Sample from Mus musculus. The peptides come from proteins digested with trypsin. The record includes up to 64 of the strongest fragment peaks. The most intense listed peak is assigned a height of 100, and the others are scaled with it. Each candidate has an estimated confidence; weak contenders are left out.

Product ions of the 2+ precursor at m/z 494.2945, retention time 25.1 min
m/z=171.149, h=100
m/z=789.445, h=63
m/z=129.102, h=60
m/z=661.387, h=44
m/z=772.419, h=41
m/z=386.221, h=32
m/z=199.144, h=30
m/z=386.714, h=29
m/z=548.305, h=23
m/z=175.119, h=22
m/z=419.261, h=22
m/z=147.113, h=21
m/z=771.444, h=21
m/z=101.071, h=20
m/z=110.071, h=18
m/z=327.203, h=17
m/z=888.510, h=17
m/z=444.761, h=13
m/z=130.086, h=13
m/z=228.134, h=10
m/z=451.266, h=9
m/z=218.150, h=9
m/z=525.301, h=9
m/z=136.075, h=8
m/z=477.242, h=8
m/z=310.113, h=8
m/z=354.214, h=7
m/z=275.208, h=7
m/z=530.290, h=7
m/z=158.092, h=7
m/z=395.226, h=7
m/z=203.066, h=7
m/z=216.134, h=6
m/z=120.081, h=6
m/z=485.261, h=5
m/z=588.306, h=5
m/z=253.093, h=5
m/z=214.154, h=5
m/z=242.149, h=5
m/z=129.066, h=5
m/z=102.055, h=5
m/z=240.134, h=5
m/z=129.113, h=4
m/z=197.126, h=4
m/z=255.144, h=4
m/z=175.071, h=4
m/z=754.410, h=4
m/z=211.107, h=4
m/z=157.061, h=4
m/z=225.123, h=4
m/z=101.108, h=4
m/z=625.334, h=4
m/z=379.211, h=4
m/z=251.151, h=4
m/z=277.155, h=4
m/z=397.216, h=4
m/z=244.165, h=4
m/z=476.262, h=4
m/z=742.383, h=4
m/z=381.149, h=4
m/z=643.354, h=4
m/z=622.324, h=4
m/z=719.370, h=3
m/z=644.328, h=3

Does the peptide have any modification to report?
No modifications to list.

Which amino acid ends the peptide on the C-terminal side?
Lysine [K].

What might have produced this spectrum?
VVQLEGSKK, probability 0.99

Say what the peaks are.
101.071 immonium Q, 101.108 immonium K, 102.055 immonium E, 129.102 y1-H2O, 130.086 y1-NH3, 147.113 y1, 171.149 a2, 199.144 b2, 214.154 internal-QL-CO, 216.134 internal-SK, 228.134 internal-VQ, 242.149 internal-QL, 275.208 y2, 327.203 b3, 386.221 y7-H2O²⁺, 386.714 y7-NH3²⁺, 395.226 y7²⁺, 419.261 y4, 444.761 y8²⁺, 530.290 y5-H2O, 548.305 y5, 661.387 y6, 772.419 y7-NH3, 789.445 y7, 888.510 y8

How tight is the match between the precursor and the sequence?
We calculate m/z 494.2953, so the error is -1.6 ppm.

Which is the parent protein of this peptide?
6-phosphogluconate dehydrogenase, decarboxylating (Pgd, Q9DCD0), residues 309 to 317.